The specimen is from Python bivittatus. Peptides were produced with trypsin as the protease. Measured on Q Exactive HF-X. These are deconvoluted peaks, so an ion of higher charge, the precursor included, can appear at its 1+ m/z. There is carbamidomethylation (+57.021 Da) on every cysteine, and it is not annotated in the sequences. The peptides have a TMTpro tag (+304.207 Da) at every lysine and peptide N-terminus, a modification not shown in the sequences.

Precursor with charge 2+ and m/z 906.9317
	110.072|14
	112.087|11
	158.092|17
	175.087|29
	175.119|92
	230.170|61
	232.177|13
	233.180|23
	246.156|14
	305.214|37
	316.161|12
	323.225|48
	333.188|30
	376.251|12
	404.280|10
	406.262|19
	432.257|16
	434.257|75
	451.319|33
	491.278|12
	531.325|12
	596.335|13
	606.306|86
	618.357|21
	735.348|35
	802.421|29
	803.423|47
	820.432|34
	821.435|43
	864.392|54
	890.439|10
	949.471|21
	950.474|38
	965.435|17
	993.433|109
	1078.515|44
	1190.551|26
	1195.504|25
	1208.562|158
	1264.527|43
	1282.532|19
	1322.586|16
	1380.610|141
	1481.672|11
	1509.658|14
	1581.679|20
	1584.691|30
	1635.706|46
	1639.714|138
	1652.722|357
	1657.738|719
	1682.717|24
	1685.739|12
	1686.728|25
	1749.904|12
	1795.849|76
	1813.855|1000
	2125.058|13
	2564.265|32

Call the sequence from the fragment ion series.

The precursor's neutral mass is 1811.849 Da, given m/z 906.9317 and charge 2+.

y series, read from the C-terminus, starting from water plus a proton (19.018):
y1 175.119: +156.101 = R
y2 246.156: +71.037 = A
y3 333.188: +87.032 = S
y4 432.257: +99.069 = V
y5 531.325: +99.068 = V
y6 618.357: +87.032 = S
y? 820.432: +202.075 = a gap (could be A + M, or D + S, in either order)
y? 949.471: +129.039 = E
y? 1078.515: +129.044 = E
y? 1322.586: +244.071 = a gap (could be D + E, or M(+15.99) + P, in either order)
From the last y ion up to MH+: 490.27 = a gap (could be W, or A + D, or E + G, after taking off the terminal +304.21, in either order)

b series from the N-terminal end, starting value H+ (1.007):
b1 434.257: +433.250 = E with the terminal +304.21
b2 491.278: +57.021 = G
b3 606.306: +115.028 = D
b4 735.348: +129.042 = E
b5 864.392: +129.044 = E
b6 993.433: +129.041 = E
b? 1195.504: +202.071 = a gap (could be A + M, or D + S, in either order)
b? 1282.532: +87.028 = S

These steps get as far as EGDEEE<gap 202.071>SVVSAR, leaving the gaps open.

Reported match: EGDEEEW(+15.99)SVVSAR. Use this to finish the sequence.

W(+15.99) accounts for the 202.071 gap (calc. 202.074).
Peptide mass: 1811.850 Da (calculated).

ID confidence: highly likely
What each peak is: 175.119 y1+, 246.156 y2+, 333.188 y3+, 432.257 y4+, 531.325 y5+, 618.357 y6+, 820.432 y7+, 949.471 y8+, 1078.515 y9+, 1322.586 y11+, 434.257 b1+, 491.278 b2+, 606.306 b3+, 735.348 b4+, 864.392 b5+, 993.433 b6+, 1195.504 b7+, 1282.532 b8+, 158.092 y1-NH3+, 316.161 y3-NH3+, 802.421 y7-H2O+, 1264.527 b8-H2O+, 406.262 a1+, 965.435 a6+, 112.087 immonium R-NH3, 305.214 whole tag